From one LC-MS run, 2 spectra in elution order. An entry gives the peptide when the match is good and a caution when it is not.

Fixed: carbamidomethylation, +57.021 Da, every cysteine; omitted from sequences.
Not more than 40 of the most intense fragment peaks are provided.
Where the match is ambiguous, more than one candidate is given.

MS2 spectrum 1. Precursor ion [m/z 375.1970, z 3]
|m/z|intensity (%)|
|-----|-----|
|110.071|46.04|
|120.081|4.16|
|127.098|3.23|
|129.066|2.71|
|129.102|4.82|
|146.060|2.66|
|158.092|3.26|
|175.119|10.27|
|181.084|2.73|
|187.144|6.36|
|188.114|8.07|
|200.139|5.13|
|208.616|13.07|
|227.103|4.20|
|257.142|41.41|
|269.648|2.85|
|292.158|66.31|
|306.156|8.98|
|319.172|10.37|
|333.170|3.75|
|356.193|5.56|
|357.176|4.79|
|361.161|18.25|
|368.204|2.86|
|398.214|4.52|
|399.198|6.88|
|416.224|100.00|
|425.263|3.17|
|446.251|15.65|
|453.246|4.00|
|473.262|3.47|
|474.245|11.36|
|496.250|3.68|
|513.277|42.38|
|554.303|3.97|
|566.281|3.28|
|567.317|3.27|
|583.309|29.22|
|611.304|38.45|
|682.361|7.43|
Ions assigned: none
Best hit: no reliable match

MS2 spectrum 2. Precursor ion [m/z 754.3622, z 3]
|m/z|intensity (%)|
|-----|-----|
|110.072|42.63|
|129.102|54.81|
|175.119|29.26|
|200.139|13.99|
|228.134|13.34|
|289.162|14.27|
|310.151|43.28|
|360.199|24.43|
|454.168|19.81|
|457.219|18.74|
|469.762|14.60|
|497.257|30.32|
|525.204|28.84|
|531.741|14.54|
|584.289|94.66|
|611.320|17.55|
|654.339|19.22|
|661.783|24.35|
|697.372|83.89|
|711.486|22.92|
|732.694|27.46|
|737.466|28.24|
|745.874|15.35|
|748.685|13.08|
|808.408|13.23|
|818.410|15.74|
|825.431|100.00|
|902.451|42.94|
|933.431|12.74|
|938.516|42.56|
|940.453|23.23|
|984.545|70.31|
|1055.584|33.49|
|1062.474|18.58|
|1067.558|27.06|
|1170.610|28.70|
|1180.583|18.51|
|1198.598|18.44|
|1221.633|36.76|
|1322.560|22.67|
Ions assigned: none
Best hit: no peptide assigned

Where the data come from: Sample species: Homo sapiens. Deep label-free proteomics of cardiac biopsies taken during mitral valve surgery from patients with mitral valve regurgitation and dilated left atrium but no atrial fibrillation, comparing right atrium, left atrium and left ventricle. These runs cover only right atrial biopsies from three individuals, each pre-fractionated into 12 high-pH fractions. Experimental condition: material: right atrium biopsy; clinical group: mitral valve regurgitation; fraction: 10. The digesting enzyme was trypsin. These are HCD spectra acquired on Q Exactive.